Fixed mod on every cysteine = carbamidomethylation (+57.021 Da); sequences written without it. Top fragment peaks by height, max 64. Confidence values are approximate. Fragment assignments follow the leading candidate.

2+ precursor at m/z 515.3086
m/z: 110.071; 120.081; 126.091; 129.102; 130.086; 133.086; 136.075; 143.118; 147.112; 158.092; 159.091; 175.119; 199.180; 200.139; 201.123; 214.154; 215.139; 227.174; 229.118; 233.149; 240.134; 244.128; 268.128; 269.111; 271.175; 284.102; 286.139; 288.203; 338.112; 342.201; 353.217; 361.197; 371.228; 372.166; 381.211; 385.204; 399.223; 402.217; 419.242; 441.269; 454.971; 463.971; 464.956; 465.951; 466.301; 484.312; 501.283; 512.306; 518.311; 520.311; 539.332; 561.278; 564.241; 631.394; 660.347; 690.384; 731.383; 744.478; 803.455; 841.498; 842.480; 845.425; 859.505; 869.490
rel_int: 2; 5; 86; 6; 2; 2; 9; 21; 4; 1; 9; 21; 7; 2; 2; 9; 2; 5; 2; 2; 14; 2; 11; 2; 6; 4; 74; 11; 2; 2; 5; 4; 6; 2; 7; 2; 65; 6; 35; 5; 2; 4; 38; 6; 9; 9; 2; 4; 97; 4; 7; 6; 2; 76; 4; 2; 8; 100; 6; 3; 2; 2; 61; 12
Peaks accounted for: 175.119 -> y1 | 288.203 -> y2 | 419.242 -> y3 | 518.311 -> y4 | 631.394 -> y5 | 744.478 -> y6 | 859.505 -> y7 | 286.139 -> b2 | 399.223 -> b3 | 512.306 -> b4 | 158.092 -> y1-NH3 | 271.175 -> y2-NH3 | 402.217 -> y3-NH3 | 501.283 -> y4-NH3 | 841.498 -> y7-H2O | 842.480 -> y7-NH3 | 268.128 -> b2-H2O | 269.111 -> b2-NH3 | 381.211 -> b3-H2O | 143.118 -> a1 | 371.228 -> a3 | 484.312 -> a4 | 199.180 -> int. LI-CO | 201.123 -> int. DL-CO | 227.174 -> int. LI | 229.118 -> int. DL | 342.201 -> int. DLI | 441.269 -> int. DLIV
Match: (+42.01)-KDLIVMLR (prob. 99%)
Molecular formula: C46H84N12O12S | Theoretical neutral mass: 1028.6052 Da | Error: -2.5 ppm | Observed mass: 1028.603 Da

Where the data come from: Sample: Homo sapiens. Protease used: trypsin. How were the ions fragmented? By HCD.